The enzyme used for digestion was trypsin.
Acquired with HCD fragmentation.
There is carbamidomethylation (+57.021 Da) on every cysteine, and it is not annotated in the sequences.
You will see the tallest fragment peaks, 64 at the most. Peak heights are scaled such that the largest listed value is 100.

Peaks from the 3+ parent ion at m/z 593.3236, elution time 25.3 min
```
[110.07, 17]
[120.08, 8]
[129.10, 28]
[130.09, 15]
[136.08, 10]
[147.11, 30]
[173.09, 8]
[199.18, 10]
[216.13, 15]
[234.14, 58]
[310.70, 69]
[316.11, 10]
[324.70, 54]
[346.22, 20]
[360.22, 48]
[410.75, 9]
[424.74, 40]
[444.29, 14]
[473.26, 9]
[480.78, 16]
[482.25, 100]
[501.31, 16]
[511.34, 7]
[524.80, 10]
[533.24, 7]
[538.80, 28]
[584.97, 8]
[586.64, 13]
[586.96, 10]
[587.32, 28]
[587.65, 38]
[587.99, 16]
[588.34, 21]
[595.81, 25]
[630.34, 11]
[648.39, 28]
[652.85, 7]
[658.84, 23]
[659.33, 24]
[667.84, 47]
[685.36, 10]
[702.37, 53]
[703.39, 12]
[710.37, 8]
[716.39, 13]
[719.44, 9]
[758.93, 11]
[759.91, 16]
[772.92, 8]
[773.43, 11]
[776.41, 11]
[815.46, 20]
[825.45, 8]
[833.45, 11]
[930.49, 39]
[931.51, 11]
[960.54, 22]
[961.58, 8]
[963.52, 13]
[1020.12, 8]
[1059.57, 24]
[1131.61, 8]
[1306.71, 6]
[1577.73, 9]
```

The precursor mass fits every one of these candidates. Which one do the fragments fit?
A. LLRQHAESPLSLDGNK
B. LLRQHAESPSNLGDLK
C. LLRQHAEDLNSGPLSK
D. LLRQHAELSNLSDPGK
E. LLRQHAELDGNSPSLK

Result: C, LLRQHAEDLNSGPLSK. The b and y ion matches total 9 for A, 10 for B, 20 for C, 11 for D and 14 for E.

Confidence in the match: very strong, 99%
Assigned peaks:
147.11,y_1+
234.14,y_2+
444.29,y_4+
501.31,y_5+
588.34,y_6+
702.37,y_7+
815.46,y_8+
930.49,y_9+
776.41,y_14++
511.34,b_4+
648.39,b_5+
324.70,b_5++
719.44,b_6+
360.22,b_6++
424.74,b_7++
482.25,b_8++
538.80,b_9++
595.81,b_10++
667.84,b_12++
772.92,b_14++
129.10,y_1-H2O+
130.09,y_1-NH3+
216.13,y_2-H2O+
685.36,y_7-NH3+
473.26,b_8-H2O++
1059.57,b_9-NH3+
658.84,b_12-H2O++
659.33,b_12-NH3++
199.18,a_2+
587.32,prec-H2O+++
587.65,prec-NH3+++
316.11,int. AED
110.07,Imm-H
773.43,b_14++ isotope